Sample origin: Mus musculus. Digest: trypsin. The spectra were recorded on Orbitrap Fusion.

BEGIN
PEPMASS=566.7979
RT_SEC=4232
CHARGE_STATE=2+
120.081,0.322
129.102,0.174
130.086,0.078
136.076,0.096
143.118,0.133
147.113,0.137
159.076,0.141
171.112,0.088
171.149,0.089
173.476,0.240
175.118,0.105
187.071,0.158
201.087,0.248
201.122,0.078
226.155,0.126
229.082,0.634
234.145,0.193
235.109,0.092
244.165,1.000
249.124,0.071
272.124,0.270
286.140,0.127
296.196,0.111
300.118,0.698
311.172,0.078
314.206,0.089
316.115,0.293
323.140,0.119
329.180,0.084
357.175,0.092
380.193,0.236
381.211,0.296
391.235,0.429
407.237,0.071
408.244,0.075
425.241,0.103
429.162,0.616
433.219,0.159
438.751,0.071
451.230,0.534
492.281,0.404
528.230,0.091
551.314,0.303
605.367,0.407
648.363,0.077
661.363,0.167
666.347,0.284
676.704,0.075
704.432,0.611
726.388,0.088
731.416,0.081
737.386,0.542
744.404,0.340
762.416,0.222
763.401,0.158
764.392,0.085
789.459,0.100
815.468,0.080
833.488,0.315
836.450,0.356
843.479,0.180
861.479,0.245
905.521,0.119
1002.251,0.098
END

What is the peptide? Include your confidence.
#1 (ac)-ADAEVITFPK: 99%

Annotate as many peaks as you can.
Imm-F 120.081 | y1-18 129.102 | y1-17 130.086 | y1 147.113 | int DA-28 159.076 | int DA 187.071 | a2 201.087 | y2-18 226.155 | b2 229.082 | y2 244.165 | int TF 249.124 | a3 272.124 | int VIT-18 296.196 | b3 300.118 | int VIT 314.206 | int DAE 316.115 | y3 391.235 | b4 429.162 | y4 492.281 | b5 528.230 | y5 605.367 | y6 704.432 | y7-18 815.468
Another precursor seems to contribute: ELHAPLTVVADGLFSK [z=3] - y2 234.145 | b3 380.193 | y3 381.211 | b4 451.230 | b6 661.363 | y6 666.347 | y7 737.386 | b7 762.416 | y8 836.450 | b8 861.479